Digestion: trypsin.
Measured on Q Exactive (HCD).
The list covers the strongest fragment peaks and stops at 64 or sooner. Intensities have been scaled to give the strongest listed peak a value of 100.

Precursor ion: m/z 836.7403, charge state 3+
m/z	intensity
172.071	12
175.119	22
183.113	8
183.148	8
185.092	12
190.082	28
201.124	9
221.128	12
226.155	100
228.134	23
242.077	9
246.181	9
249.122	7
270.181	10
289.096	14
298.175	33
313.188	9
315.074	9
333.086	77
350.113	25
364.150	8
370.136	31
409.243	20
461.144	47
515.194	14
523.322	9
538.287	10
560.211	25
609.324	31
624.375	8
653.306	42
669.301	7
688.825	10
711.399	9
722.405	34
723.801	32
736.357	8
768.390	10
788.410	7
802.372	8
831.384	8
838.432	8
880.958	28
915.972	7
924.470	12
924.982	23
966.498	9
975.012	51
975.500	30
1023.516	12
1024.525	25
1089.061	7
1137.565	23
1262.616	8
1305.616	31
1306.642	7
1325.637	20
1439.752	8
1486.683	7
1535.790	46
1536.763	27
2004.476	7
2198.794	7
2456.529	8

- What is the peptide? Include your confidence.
  DGC(cam)QVTSPKPISTNWDIAEYVK
Confidence: 99%

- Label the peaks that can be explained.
  183.113 (int. VT-H2O), 185.092 (int. SP), 201.124 (int. VT), 226.155 (int. PK), 228.134 (int. QV), 246.181 (y2), 289.096 (int. C(cam)Q), 298.175 (int. PIS), 313.188 (int. SPK), 315.074 (b3-H2O), 333.086 (b3), 364.150 (int. AEY), 409.243 (y3), 461.144 (b4), 523.322 (int. PKPIS), 538.287 (y4), 560.211 (b5), 609.324 (y5), 624.375 (int. PKPIST), 722.405 (y6), 768.390 (y13^2+), 880.958 (y15^2+), 915.972 (y16-NH3^2+), 924.470 (y16^2+), 966.498 (y17-NH3^2+), 975.012 (y17^2+), 1023.516 (y8), 1024.525 (y18^2+), 1137.565 (y9), 1325.637 (y11), 1535.790 (y13)

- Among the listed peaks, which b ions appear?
  b3, b4 and b5.

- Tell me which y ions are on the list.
  y2, y3, y4, y5, y6, y8, y9, y11, y13, y15, y16, y17 and y18.